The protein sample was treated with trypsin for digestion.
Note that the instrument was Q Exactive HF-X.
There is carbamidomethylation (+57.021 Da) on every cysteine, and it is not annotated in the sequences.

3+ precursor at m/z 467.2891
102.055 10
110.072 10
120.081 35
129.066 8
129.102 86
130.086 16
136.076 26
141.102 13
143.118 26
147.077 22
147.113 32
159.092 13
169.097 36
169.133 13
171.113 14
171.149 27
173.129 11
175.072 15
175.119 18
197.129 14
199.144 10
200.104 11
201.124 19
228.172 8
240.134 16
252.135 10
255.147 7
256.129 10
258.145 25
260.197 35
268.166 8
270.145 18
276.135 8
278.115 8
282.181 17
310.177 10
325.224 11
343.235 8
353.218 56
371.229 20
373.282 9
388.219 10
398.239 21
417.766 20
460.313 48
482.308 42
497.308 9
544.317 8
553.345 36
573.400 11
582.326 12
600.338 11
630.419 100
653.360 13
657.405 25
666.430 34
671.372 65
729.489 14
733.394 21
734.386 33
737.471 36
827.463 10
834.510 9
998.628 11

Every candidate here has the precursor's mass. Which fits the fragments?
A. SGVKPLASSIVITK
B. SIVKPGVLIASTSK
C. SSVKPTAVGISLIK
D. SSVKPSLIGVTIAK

Best fit: C
Matched b and y ion counts: 4 for A, 2 for B, 12 for C and 3 for D.

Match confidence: 99%
Fragment assignments: 147.113 y(1), 260.197 y(2), 373.282 y(3), 460.313 y(4), 573.400 y(5), 630.419 y(6), 729.489 y(7), 998.628 y(10), 175.072 b(2), 600.338 b(6), 671.372 b(7), 827.463 b(9), 129.102 y(1)-H2O, 130.086 y(1)-NH3, 256.129 b(3)-H2O, 582.326 b(6)-H2O, 653.360 b(7)-H2O, 147.077 a(2), 240.134 int(GIS-H2O), 252.135 int(PTA-H2O), 258.145 int(GIS), 270.145 int(PTA), 325.224 int(VKP), 371.229 int(GISL), 398.239 int(KPTA)